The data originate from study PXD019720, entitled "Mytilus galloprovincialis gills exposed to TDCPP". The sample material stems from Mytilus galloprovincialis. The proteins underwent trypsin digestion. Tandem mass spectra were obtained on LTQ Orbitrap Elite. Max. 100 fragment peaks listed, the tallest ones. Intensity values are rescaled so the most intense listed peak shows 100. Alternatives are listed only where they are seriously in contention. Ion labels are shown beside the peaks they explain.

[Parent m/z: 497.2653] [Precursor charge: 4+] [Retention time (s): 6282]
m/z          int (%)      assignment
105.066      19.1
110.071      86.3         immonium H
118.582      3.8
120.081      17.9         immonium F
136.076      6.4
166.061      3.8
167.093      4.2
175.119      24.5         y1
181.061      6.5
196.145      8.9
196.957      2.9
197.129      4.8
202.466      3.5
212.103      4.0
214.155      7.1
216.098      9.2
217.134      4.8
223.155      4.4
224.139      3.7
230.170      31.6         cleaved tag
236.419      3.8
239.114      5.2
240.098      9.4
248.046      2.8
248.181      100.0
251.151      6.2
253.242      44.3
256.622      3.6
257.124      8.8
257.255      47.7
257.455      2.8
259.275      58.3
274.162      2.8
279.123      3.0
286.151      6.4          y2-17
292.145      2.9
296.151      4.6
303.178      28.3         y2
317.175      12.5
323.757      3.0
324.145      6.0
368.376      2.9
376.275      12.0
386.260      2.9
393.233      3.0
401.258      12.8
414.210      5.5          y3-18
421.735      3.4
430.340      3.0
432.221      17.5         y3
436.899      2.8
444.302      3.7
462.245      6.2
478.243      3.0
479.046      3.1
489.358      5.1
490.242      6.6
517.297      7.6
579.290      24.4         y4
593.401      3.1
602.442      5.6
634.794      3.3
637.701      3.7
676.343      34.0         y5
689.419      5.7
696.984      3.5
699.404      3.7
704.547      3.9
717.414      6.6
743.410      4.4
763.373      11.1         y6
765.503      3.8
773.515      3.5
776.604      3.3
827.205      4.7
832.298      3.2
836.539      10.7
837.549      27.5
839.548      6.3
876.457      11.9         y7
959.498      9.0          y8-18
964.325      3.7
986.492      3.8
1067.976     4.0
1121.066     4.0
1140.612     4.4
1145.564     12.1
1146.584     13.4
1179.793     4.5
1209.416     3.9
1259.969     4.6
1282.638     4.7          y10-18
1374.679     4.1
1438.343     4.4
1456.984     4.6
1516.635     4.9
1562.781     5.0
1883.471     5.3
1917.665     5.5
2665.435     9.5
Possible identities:
- [TMT6plex]-SQQIHWTLSPFEQR [confident]
Molecular formula: C87[13C]4H137N24[15N]O25 | Theoretical neutral mass: 1985.0322 Da | Precursor error: -0.1 ppm | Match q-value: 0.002 | Protein: Cytochrome b-c1 complex subunit 8 (MGAL_10B082329, A0A8B6EZJ9) | Residues: 13-26 | Taxon: Mytilus galloprovincialis | Precursor neutral mass: 1985.032 Da | Residues the ladder does not order: S1-T7